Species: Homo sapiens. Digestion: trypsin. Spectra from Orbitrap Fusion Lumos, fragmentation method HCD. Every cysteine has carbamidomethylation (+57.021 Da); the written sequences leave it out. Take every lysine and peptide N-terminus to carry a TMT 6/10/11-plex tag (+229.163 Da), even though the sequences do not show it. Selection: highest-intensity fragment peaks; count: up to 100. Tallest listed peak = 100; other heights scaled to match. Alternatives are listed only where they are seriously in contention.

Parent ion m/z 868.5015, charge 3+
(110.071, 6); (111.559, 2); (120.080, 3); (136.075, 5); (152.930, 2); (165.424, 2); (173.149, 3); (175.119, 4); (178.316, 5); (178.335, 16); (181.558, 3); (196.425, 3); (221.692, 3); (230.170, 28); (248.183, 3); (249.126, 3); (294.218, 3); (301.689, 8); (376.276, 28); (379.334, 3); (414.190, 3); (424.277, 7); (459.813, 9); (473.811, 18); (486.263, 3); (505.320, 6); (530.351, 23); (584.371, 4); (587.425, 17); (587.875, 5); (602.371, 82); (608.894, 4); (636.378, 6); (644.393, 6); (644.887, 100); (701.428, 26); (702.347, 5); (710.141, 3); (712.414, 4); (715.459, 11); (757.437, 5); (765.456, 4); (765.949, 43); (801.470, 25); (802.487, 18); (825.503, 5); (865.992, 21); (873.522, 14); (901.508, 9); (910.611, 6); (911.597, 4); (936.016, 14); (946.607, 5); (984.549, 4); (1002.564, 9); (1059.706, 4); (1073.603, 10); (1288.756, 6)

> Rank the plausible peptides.
KPYVLNDLEAEASLPEK
Posterior probability: 0.99

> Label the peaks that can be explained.
376.276 y1+
505.320 y2+
602.371 y3+
301.689 y3++
715.459 y4+
802.487 y5+
873.522 y6+
1002.564 y7+
1073.603 y8+
587.425 b1+
294.218 b1++
424.277 b3++
946.607 b4+
473.811 b4++
1059.706 b5+
530.351 b5++
1288.756 b7+
644.887 b7++
701.428 b8++
765.949 b9++
801.470 b10++
865.992 b11++
901.508 b12++
984.549 y7-H2O+
636.378 b7-NH3++
757.437 b9-NH3++
936.016 b13-H2O++
702.347 internal PYVLND
136.075 immonium Y
230.170 whole tag

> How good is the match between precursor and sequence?
The calculated value is m/z 868.5015, and the resulting error is 0.0 ppm.